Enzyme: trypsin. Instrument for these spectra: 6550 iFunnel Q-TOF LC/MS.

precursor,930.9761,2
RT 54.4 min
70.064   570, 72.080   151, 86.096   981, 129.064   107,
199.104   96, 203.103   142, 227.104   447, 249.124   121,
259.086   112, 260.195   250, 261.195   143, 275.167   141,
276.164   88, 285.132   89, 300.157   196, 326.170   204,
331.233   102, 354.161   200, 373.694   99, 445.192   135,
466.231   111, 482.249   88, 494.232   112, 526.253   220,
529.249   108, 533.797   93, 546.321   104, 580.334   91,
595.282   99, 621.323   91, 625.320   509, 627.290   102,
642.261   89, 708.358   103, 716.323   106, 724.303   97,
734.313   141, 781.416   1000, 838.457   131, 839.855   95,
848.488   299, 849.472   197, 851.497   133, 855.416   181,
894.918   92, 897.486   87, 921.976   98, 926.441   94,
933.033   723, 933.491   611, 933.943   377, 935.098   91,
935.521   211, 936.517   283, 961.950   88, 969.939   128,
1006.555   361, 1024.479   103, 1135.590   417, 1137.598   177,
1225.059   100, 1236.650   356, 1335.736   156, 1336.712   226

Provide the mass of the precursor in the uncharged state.
1859.938 Da, from (m/z − 1.00728) × 2.

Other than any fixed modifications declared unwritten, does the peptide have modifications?
None to report.

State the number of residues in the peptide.
18 residues.

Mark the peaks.
70.064 imm P; 72.080 imm V; 86.096 imm L/I; 129.064 int. GA; 227.104 int. PE; 260.195 y2; 300.157 b3; 326.170 int. DLP; 331.233 y3; 526.253 b5; 625.320 b6; 708.358 b7-18; 781.416 y15^2+; 848.488 y8; 855.416 b8; 921.976 precursor-18^2+; 926.441 b9; 935.521 y9; 1006.555 y10; 1135.590 y11; 1236.650 y12; 1335.736 y13

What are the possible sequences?
ADLPEVTEASGALFEALK (prob. 0.99)

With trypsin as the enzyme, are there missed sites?
Count: 0.

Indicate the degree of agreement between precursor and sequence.
The mass error is -7.5 ppm, as the calculated m/z is 930.9831.